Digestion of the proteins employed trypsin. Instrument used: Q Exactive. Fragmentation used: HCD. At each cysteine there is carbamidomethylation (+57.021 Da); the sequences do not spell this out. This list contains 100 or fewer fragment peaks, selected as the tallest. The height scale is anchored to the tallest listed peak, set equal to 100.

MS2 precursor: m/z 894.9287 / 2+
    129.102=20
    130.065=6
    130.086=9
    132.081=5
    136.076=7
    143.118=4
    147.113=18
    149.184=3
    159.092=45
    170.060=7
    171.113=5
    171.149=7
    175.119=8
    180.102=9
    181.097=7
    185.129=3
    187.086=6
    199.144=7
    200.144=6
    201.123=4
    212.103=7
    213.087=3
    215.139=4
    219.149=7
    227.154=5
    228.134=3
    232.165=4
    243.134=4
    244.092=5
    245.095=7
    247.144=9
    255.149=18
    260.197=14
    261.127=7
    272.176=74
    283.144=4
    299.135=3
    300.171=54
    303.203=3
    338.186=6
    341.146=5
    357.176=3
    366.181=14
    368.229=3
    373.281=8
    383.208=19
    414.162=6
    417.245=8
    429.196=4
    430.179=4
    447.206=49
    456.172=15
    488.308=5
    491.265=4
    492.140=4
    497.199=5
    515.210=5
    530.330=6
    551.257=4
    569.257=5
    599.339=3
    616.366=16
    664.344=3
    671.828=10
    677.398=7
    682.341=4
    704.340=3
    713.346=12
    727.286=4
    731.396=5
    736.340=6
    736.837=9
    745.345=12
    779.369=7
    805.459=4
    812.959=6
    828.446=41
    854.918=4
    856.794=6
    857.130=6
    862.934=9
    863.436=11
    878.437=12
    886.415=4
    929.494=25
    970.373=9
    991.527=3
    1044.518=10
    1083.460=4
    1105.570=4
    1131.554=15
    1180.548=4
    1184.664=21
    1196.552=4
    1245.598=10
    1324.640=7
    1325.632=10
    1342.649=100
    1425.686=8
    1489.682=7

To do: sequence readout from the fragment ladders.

With m/z 894.9287 and charge 2+, the precursor has a neutral mass of 1787.843 Da.

We read the y series from the C-terminus, starting from water plus a proton (19.018):
y1 147.113: +128.095 = K
y2 260.197: +113.084 = L/I
y3 373.281: +113.084 = L/I
y4 488.308: +115.027 = D
y5 616.366: +128.058 = Q
y6 731.396: +115.030 = D
y7 828.446: +97.050 = P
y8 929.494: +101.048 = T
y9 1044.518: +115.024 = D
y10 1131.554: +87.036 = S
y11 1245.598: +114.044 = N
y12 1342.649: +97.051 = P
y13 1489.682: +147.033 = M(+15.99)
Spacing between the final y ion and MH+: 299.17 = a gap consistent with L/I + W

The b ions, taken from the N-terminus, build up from a proton (1.007):
b2 300.171: +299.164 = a gap consistent with L/I + W
b3 447.206: +147.035 = M(+15.99)

These steps get as far as [299.164 Da]M[+15.9949]PNSDTPDQDLLK, leaving the gaps open. Read L as L or I.

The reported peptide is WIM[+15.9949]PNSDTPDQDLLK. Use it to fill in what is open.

WI weighs 299.163, for the gap of 299.164.
Total: 1787.840 Da calculated, 1787.843 Da from the precursor.

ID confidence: firm, 99%
Peak annotations: y1 = 147.113; y2 = 260.197; y3 = 373.281; y4 = 488.308; y5 = 616.366; y6 = 731.396; y7 = 828.446; y8 = 929.494; y9 = 1044.518; y10 = 1131.554; y11 = 1245.598; y12 = 1342.649; y12++ = 671.828; y13 = 1489.682; b2 = 300.171; b3 = 447.206; y1-H2O = 129.102; y1-NH3 = 130.086; y5-NH3 = 599.339; y12-H2O = 1324.640; y12-NH3 = 1325.632; y13-CH4SO = 1425.686; y13-H2O++ = 736.340; y13-NH3++ = 736.837; b3-CH4SO = 383.208; b3-H2O = 429.196; a2 = 272.176; precursor-CH4SO++ = 862.934; precursor-NH3++ = 886.415; internal PN = 212.103; internal PD = 213.087; internal DQ = 244.092; internal M[+15.9949]P = 245.095; internal IM[+15.9949] = 261.127; internal PNS = 299.135; internal PDQ = 341.146; internal QDL = 357.176; internal PNSD = 414.162; internal PDQD = 456.172; internal PNSDT = 515.210; internal PDQDL = 569.257; internal PDQDLL = 682.341; Imm-W = 159.092; precursor-CH4SO++ M+1 = 863.436